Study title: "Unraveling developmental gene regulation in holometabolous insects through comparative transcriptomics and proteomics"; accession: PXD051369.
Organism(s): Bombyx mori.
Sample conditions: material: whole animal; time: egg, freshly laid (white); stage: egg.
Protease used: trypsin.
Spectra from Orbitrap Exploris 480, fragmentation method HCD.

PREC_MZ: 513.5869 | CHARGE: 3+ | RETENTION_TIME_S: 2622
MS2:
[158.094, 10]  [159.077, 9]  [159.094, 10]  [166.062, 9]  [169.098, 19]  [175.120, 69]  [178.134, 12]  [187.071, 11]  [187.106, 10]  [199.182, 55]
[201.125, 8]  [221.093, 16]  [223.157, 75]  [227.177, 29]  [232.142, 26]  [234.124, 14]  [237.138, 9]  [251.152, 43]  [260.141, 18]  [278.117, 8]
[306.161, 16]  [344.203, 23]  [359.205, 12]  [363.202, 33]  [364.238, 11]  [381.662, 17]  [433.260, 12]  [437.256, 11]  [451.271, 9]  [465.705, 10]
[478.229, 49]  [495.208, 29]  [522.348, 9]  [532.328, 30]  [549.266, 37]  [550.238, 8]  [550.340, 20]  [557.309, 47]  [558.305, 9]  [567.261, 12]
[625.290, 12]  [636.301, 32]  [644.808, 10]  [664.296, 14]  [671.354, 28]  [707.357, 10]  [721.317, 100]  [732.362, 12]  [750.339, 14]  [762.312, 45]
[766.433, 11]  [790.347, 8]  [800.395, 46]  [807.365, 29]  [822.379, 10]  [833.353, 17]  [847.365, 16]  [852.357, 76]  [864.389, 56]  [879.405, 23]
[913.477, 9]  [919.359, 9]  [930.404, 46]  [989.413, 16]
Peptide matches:
1. HIISVHMGGESSER, 99%
Mods: none; Elemental formula: C63H103N21O22S; Calculated monoisotopic mass: 1537.7307 Da; Intensity explained: 41%; Bond coverage: 9 of 13; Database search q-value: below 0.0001; Organism: Bombyx mori; Measured neutral mass: 1537.739 Da; Order taken from the database: H1-I2, G9-E10, S11-E13
Labelled peaks: y(1) at 175.120; y(4) at 478.229; y(6) at 664.296; y(7) at 721.317; y(8) at 852.357; y(9) at 989.413; y(9)^2 at 495.208; y(12)^2 at 644.808; b(2) at 251.152; b(3) at 364.238; b(4) at 451.271; b(5) at 550.340; b(6)^2 at 344.203; y(1)-NH3 at 158.094; b(4)-H2O at 433.260; b(5)-H2O at 532.328; a(2) at 223.157; a(5) at 522.348; ISVH internal at 437.256